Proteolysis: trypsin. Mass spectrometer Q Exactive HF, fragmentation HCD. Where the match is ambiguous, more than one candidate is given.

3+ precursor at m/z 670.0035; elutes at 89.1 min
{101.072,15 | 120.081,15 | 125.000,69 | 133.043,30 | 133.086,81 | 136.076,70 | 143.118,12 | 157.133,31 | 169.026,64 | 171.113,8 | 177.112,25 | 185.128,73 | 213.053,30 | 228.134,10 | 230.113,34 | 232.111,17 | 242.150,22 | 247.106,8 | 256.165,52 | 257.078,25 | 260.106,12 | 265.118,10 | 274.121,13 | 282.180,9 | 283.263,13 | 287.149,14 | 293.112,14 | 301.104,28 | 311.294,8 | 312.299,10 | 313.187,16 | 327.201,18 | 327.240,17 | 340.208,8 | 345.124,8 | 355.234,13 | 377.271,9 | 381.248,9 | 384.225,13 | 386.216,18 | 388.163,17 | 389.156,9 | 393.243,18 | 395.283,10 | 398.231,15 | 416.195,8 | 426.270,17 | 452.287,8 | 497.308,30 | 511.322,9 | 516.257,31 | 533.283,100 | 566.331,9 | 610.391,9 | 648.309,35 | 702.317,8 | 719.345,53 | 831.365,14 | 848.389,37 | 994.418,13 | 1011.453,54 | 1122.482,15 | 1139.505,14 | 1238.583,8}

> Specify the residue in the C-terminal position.
It is asparagine (N).

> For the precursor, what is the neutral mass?
Neutral mass = 3 × (m/z − 1.00728) = 2006.989 Da.

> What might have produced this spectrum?
#1 LAAVAALC[Carbamidomethyl]VQYEADFRPN: 99%

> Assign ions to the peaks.
- imm. Q, 101.072
- imm. F, 120.081
- imm. C(cam), 133.043
- imm. Y, 136.076
- internal-AV-28, 143.118
- a2, 157.133
- internal-AV, 171.113
- b2, 185.128
- internal-VQ, 228.134
- y2, 230.113
- internal-C[Carbamidomethyl]V-28, 232.111
- internal-AAV, 242.150
- b3, 256.165
- internal-C[Carbamidomethyl]V, 260.106
- internal-YE-28, 265.118
- internal-LC[Carbamidomethyl], 274.121
- internal-YE, 293.112
- internal-AAVA, 313.187
- a4, 327.240
- b4, 355.234
- y3, 386.216
- internal-C[Carbamidomethyl]VQ, 388.163
- internal-AALC[Carbamidomethyl], 416.195
- b5, 426.270
- b6, 497.308
- y4-17, 516.257
- y4, 533.283
- b7, 610.391
- y5, 648.309
- y6-17, 702.317
- y6, 719.345
- y7-17, 831.365
- y7, 848.389
- y8-17, 994.418
- y8, 1011.453
- y9-17, 1122.482
- y9, 1139.505
- y10, 1238.583

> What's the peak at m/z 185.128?
Ion: b2. m/z: 185.128. Corresponds to the first 2 residues (LA), charge 1+.

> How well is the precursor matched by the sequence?
Against the calculated m/z of 670.0034, the error is +0.1 ppm.

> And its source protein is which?
Probable receptor-like protein kinase At2g47060 (At2g47060, O80719), residues 324 to 341 (not unique: other genes encoding it, 6).

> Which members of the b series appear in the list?
b2, b3, b4, b5, b6 and b7.